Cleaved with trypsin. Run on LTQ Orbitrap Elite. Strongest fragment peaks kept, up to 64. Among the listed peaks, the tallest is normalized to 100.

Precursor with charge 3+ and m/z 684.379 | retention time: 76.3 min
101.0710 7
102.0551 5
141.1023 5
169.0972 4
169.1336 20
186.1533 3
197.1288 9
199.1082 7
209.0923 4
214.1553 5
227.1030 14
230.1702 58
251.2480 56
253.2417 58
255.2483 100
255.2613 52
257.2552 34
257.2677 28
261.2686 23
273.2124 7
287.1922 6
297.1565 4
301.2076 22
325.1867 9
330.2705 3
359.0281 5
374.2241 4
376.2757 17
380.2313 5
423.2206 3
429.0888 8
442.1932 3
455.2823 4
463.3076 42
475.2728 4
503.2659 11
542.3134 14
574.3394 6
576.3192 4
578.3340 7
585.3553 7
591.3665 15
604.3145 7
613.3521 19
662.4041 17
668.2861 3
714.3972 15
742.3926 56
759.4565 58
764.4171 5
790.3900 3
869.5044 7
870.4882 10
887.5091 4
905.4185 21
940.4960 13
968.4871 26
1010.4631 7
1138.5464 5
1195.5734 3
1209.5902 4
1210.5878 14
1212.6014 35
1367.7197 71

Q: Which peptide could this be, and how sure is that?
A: (tmt)-APGSAEPEPVQPAQSK(tmt) (99%)

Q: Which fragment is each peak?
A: 101.0710 [immonium Q], 102.0551 [immonium E], 230.1702 [whole tag], 273.2124 [a1], 297.1565 [int(QPA)], 301.2076 [b1], 325.1867 [int(PVQ)], 376.2757 [y1], 380.2313 [y5^2], 423.2206 [int(PEPV)], 442.1932 [int(PGSAE)], 455.2823 [b3], 463.3076 [y2], 542.3134 [b4], 574.3394 [y3-NH3], 585.3553 [a5], 591.3665 [y3], 613.3521 [b5], 662.4041 [y4], 714.3972 [a6], 742.3926 [b6], 759.4565 [y5], 869.5044 [y6-H2O], 870.4882 [y6-NH3], 887.5091 [y6], 940.4960 [a8], 968.4871 [b8]
Another precursor seems to contribute: (tmt)-GSETWDSK(tmt) (2+), giving 374.2241 [b2], 503.2659 [b3], 578.3340 [y3], 604.3145 [b4], 764.4171 [y4], 790.3900 [b5], 905.4185 [b6]